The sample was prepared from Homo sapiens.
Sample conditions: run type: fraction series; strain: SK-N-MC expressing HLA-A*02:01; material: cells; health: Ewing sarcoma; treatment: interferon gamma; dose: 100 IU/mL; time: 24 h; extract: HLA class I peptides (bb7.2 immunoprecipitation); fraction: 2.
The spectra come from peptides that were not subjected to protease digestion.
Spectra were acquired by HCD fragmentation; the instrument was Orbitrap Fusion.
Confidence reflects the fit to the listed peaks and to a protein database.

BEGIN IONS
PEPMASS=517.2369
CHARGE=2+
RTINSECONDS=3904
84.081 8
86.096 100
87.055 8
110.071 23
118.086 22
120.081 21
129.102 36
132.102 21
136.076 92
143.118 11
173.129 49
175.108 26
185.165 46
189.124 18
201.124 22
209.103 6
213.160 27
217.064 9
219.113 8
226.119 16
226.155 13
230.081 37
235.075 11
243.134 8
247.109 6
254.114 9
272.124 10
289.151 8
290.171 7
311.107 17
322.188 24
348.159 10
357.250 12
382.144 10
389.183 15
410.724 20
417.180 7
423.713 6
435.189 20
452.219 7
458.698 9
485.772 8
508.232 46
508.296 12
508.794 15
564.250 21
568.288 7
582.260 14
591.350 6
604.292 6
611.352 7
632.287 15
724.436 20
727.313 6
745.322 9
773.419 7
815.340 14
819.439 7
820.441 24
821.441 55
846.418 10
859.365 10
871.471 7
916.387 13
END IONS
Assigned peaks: 118.086 y1; 175.108 y2; 289.151 y3; 452.219 y4; 201.124 b2; 348.159 b3; 435.189 b4; 582.260 b5; 745.322 b6; 859.365 b7; 916.387 b8; 272.124 y3-NH3; 815.340 y7-H2O; 417.180 b4-H2O; 564.250 b5-H2O; 727.313 b6-H2O; 173.129 a2; 508.232 precursor-H2O++; 382.144 int. M[Oxidation]SF; 87.055 imm. N; 120.081 imm. F; 136.076 imm. Y
Call: TVM[Oxidation]SFYNGV, 99%
Calculated mass: 1032.4586 Da
Precursor mass error: +0.6 ppm
Matched intensity: 38%
Cleavages seen: 7 of 8
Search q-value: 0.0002
Source protein: Histone-lysine N-methyltransferase SETD7 (SETD7, Q8WTS6)
Organism: Homo sapiens
Precursor neutral mass: 1032.459 Da
Order not fixed by the main ion series: T1-V2
Probably mixed in: YM[Oxidation]IAHITGL (2+, m/z 517.77): 132.102 y1; 189.124 y2; 290.171 y3; 311.107 b2; 611.352 y6; 632.287 b5; 724.436 y7; 846.418 b7; 871.471 y8